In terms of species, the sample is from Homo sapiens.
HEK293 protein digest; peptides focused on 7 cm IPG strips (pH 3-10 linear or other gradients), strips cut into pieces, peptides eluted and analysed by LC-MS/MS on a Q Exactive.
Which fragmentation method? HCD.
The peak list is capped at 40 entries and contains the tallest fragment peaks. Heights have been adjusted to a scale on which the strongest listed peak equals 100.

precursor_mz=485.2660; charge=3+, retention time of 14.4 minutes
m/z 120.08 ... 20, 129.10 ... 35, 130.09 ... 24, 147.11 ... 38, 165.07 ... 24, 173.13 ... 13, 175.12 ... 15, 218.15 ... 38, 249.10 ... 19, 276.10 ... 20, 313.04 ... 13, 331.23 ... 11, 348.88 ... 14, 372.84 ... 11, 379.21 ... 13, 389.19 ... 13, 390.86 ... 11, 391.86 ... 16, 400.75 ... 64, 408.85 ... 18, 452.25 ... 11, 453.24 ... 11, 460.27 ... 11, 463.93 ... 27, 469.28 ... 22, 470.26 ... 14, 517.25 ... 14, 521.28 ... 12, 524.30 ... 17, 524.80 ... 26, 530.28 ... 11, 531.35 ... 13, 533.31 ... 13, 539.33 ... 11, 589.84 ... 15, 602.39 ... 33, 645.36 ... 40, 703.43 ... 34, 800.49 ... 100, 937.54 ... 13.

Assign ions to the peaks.
* 800.49 = y8
* 400.75 = y8 2+
* 645.36 = y12-NH3 2+
* 147.11 = y1
* 218.15 = y2
* 129.10 = y1-H2O
* 703.43 = y7
* 602.39 = y6
* 463.93 = prec-CH4SO 3+
* 524.80 = y10-NH3 2+
* 130.09 = y1-NH3
* 469.28 = y9 2+
* 276.10 = b2
* 524.30 = y10-H2O 2+
* 589.84 = y11 2+
* 517.25 = b4
* 470.26 = internal PTASL
* 389.19 = b3
* 533.31 = y10 2+
* 379.21 = internal IQH
* 937.54 = y9
* 531.35 = y5
* 460.27 = y9-H2O 2+
* 331.23 = y3
* 453.24 = b4-CH4SO

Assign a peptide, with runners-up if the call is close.
#1 M[+15.9949]QIQHPTASLIAK (prob. 99%)

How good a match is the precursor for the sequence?
Against the calculated m/z of 485.2659, the error is +0.2 ppm.